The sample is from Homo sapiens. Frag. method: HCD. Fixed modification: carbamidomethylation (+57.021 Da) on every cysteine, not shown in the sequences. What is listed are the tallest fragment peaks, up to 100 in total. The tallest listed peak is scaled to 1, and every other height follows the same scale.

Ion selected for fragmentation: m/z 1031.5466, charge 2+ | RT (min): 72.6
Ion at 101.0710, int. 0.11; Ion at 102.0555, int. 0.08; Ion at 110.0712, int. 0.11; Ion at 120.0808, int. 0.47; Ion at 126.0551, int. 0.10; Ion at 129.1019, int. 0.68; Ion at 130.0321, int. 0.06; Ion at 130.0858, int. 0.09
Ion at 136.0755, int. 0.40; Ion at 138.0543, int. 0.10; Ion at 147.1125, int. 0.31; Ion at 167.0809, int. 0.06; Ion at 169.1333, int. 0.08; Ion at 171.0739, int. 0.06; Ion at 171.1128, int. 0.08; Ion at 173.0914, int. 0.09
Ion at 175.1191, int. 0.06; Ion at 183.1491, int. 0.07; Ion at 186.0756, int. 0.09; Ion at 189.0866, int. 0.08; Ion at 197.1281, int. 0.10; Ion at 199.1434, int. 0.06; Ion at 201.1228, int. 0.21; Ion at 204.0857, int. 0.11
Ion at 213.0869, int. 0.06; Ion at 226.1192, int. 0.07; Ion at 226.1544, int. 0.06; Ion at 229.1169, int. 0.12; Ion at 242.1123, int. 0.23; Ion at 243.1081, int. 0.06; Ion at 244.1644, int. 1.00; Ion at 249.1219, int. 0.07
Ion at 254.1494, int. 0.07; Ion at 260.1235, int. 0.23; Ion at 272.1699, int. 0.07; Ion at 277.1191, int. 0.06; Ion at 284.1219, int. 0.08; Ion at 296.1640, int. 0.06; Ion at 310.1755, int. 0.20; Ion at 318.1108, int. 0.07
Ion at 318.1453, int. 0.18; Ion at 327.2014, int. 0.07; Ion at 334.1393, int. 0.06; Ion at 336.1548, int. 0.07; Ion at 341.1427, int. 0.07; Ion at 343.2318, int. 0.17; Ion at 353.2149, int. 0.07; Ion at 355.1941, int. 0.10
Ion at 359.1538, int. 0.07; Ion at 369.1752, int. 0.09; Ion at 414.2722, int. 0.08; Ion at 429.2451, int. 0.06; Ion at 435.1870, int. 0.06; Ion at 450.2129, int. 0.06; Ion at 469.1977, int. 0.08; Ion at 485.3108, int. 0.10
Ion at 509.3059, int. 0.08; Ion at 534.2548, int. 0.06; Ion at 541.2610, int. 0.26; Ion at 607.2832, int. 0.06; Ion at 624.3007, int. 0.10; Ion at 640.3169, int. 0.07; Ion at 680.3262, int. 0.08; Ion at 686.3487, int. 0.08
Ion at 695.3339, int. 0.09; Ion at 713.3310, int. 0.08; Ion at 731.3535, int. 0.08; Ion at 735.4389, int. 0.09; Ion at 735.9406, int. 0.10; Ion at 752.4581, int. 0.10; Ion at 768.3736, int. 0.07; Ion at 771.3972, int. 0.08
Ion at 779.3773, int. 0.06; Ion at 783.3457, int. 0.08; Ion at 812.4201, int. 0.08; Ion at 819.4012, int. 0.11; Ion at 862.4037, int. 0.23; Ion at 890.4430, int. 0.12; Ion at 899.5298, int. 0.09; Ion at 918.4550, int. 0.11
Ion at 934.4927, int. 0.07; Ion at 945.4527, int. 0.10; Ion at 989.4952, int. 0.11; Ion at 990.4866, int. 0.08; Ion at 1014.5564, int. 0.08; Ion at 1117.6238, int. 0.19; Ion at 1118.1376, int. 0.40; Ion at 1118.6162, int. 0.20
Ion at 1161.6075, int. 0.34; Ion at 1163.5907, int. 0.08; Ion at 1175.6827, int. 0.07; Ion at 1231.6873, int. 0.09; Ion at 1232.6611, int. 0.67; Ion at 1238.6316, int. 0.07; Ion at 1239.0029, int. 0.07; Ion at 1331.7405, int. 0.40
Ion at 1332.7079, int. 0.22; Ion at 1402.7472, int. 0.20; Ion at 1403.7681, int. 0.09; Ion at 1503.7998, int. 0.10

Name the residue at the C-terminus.
Lysine, K.

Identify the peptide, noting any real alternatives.
TASLGETAVAFDFGPLAAVPK 99%

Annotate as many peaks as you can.
102.0555: E immonium | 120.0808: F immonium | 129.1019: y1-H2O | 130.0858: y1-NH3 | 147.1125: y1 | 173.0914: b2 | 226.1544: y2-H2O | 242.1123: b3-H2O | 244.1644: y2 | 260.1235: b3 | 334.1393: AFD internal | 343.2318: y3 | 353.2149: PLAA internal | 355.1941: b4-H2O | 359.1538: GETA internal | 414.2722: y4 | 485.3108: y5 | 541.2610: b6-H2O | 731.3535: b8 | 735.4389: y8-NH3 | 752.4581: y8 | 812.4201: b9-H2O | 899.5298: y9 | 1014.5564: y10 | 1161.6075: y11 | 1232.6611: y12 | 1331.7405: y13 | 1402.7472: y14 | 1503.7998: y15